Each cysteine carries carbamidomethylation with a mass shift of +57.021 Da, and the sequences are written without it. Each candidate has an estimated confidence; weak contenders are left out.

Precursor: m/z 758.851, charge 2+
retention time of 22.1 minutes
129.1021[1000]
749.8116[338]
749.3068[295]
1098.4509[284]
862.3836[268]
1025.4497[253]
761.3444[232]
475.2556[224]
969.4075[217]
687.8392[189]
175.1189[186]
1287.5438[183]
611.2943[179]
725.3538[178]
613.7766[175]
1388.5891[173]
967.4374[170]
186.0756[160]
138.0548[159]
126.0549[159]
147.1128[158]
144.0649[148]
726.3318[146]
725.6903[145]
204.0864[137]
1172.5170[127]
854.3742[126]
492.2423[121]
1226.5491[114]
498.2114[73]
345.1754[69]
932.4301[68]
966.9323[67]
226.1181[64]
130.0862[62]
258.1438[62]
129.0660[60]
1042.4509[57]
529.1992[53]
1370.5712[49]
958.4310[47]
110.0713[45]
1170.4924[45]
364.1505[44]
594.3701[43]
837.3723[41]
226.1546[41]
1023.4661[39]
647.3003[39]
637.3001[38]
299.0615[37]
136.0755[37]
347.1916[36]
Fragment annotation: 147.1128 [y_1] | 347.1916 [y_3] | 475.2556 [y_5] | 647.3003 [y_7] | 761.3444 [y_9] | 862.3836 [y_10] | 1025.4497 [y_11] | 1172.5170 [y_12] | 1287.5438 [y_13] | 1388.5891 [y_14] | 345.1754 [b_3] | 492.2423 [b_4] | 1042.4509 [b_10] | 1170.4924 [b_12] | 1370.5712 [b_14] | 129.1021 [y_1-H2O] | 130.0862 [y_1-NH3] | 258.1438 [y_2-H2O] | 637.3001 [b_5-H2O] | 364.1505 [int. TDF] | 136.0755 [imm(Y)]
Peptide candidates:
* KTDFYTGGGDGAAEK: 99%
Mods: none
Formula: C65H97N17O25
Explained intensity: 44%
Bond coverage: 10 of 14
Source protein: Nuclear migration protein nudC (100114153, A0A7M7IMM4)
Residues: 37-51
Observed mass: 1515.687 Da
Probable co-eluting peptide: ECKEDQDLCYR, 2+, precursor 758.31. Ions: 175.1189 [y_1] | 498.2114 [y_3] | 611.2943 [y_4] | 854.3742 [y_6] | 969.4075 [y_7] | 1098.4509 [y_8] | 1226.5491 [y_9]

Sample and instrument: Organism: Nasonia vitripennis. Proteomic profiling of heads, legs and testes of Nasonia vitripennis males across four successive pupal stages (white, red-eyed white, bicolor, black nymph), with a focus on testis differentiation. Each tissue and stage was sampled as three independent pools of 64 wasps. Digestion was done with trypsin. Instrument | Q Exactive HF.